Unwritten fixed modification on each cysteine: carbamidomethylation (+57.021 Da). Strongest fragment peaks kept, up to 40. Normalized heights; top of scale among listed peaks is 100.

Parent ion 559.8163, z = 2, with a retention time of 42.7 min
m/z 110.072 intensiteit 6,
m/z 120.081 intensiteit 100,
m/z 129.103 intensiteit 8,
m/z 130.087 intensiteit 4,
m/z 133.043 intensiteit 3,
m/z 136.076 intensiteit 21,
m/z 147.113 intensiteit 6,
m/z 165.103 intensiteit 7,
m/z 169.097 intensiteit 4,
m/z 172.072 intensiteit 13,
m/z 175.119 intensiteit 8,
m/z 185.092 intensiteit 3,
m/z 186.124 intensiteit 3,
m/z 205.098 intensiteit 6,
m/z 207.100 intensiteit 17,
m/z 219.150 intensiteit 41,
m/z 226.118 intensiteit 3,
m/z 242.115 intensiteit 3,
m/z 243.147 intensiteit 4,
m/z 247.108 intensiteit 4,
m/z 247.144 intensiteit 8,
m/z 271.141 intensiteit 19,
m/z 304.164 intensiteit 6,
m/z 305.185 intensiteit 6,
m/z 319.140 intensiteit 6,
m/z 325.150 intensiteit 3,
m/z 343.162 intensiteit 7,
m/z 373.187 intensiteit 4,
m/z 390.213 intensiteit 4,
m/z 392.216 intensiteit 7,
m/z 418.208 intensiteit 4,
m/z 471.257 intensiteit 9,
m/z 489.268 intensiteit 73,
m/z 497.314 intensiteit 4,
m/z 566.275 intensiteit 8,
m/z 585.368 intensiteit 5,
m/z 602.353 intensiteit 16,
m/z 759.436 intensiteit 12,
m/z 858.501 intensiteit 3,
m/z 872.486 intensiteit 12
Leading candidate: VFGNVIPSGTK [0.99]
Modified residues: none
Mass error: +4.4 ppm
Explained intensity: 75%
Backbone bonds with an ion: 8 of 10
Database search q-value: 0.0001
From protein: Uncharacterized protein (HMPREF9195_00840, A0AA87NSV0)
Measured neutral mass: 1117.618 Da
Annotation:
147.113	y1 +K
305.185	y3 +GT
392.216	y4 +S
489.268	y5 +P
602.353	y6 +I
872.486	y9 +GNV
247.144	b2 +VF
304.164	b3 +G
418.208	b4 +N
129.103	y1-H2O
130.087	y1-NH3
471.257	y5-H2O
219.150	a2
390.213	a4
172.072	internal GN
185.092	internal PS
205.098	internal FG
242.115	internal PSG
271.141	internal GNV
319.140	internal FGN
343.162	internal PSGT
120.081	imm(F)

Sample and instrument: The enzyme used for digestion was trypsin. Acquisition instrument: Q Exactive.